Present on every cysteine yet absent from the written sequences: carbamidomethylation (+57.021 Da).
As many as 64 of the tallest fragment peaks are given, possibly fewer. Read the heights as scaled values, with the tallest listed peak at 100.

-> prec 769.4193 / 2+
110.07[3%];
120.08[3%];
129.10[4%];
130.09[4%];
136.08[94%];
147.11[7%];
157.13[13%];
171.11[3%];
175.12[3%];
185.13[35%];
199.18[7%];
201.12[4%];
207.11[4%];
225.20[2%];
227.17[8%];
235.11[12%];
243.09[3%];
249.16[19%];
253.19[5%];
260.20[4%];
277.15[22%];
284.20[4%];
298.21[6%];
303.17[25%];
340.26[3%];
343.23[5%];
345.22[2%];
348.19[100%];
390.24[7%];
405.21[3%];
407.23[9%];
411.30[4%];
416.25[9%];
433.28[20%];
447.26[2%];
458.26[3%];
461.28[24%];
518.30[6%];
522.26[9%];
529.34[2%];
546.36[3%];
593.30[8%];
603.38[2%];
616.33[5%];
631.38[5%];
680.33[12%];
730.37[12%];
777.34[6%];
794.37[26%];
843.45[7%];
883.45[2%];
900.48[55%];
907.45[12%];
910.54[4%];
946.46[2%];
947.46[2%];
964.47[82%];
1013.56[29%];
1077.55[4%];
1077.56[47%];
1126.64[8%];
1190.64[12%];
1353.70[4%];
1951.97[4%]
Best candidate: IAYLLGLNSADM(ox)LK [0.99]
Calculated monoisotopic mass: 1536.8222 Da
Error: +1.2 ppm
Bond coverage: 12 of 13
Observed mass: 1536.824 Da
Peak assignments:
| m/z | ion |
|---|---|
| 129.10 | y_1-H2O |
| 130.09 | y_1-NH3 |
| 136.08 | imm Y |
| 147.11 | y_1 |
| 157.13 | a_2 |
| 171.11 | int. LG |
| 185.13 | b_2 |
| 199.18 | int. LL-CO |
| 207.11 | int. AY-CO |
| 227.17 | int. LL |
| 235.11 | int. AY |
| 249.16 | int. YL-CO |
| 260.20 | y_2 |
| 277.15 | int. YL |
| 284.20 | int. LLG |
| 343.23 | y_3-CH4SO |
| 348.19 | b_3 |
| 390.24 | int. YLL |
| 407.23 | y_3 |
| 433.28 | a_4 |
| 447.26 | int. YLLG |
| 458.26 | y_4-CH4SO |
| 461.28 | b_4 |
| 522.26 | y_4 |
| 593.30 | y_5 |
| 603.38 | a_6 |
| 616.33 | y_6-CH4SO |
| 631.38 | b_6 |
| 680.33 | y_6 |
| 730.37 | y_7-CH4SO |
| 777.34 | y_7-NH3 |
| 794.37 | y_7 |
| 843.45 | y_8-CH4SO |
| 900.48 | y_9-CH4SO |
| 907.45 | y_8 |
| 946.46 | y_9-H2O |
| 947.46 | y_9-NH3 |
| 964.47 | y_9 |
| 1013.56 | y_10-CH4SO |
| 1077.56 | y_10 |
| 1126.64 | y_11-CH4SO |
| 1190.64 | y_11 |
| 1353.70 | y_12 |

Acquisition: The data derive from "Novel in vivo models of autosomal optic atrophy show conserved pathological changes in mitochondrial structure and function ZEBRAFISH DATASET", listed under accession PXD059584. Species: Danio rerio. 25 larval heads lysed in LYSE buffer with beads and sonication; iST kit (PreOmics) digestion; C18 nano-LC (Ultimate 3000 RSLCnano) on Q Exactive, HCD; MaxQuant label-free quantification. The peptides result from digestion with trypsin. Instrument = Q Exactive. The software merged each recognised isotope cluster into one peak at charge 1.